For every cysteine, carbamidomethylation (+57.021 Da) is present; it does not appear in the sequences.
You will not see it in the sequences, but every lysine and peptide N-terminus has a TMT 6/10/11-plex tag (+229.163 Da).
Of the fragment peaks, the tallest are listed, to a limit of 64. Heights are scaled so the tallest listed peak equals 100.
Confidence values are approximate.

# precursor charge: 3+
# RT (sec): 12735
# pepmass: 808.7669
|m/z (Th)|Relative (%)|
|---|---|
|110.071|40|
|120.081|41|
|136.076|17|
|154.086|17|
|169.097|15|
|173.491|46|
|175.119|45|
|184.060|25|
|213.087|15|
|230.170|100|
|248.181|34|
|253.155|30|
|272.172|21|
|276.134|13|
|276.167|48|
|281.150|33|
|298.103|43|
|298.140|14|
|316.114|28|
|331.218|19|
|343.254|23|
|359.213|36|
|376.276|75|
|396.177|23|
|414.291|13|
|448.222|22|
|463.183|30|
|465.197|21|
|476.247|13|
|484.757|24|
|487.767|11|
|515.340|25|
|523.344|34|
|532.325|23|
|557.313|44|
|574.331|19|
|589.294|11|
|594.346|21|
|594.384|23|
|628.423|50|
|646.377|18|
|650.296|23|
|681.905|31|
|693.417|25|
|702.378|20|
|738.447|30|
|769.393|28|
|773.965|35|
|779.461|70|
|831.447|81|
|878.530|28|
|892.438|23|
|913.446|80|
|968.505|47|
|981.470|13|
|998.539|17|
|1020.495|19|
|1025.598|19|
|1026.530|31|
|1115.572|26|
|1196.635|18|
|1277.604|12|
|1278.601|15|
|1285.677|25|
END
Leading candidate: EPTPDSGLLGLFHGQNPLFR (high, 99%)
Mods: only the fixed ones | Error: -0.5 ppm | Matched intensity: 38% | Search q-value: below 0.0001 | Source protein: Isochorismatase domain containing 2 (ISOC2, A0A5G2QW66) | Position in protein: 202-221 | Organism: Sus scrofa | Measured neutral mass: 2423.279 Da | Residues the ladder does not order: P2-T3, P4-D5, S6-G7, G14-N16, P17-F19
Fragment matches: 230.17 is whole tag; 831.45 is y7; 913.45 is b7; 968.51 is y8; 175.12 is y1; 557.31 is b3; 120.08 is F immonium; 110.07 is H immonium; 359.21 is b1; 1026.53 is b8; 769.39 is b5; 1115.57 is y9; 1285.68 is y11; 484.76 is y8++; 532.33 is y4; 331.22 is a1; 1196.64 is b10; 998.54 is a8; 476.25 is y8-NH3++

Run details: The analysed material came from Sus scrofa domesticus. Digested with trypsin. Precursors were fragmented using HCD; instrument: Orbitrap Fusion.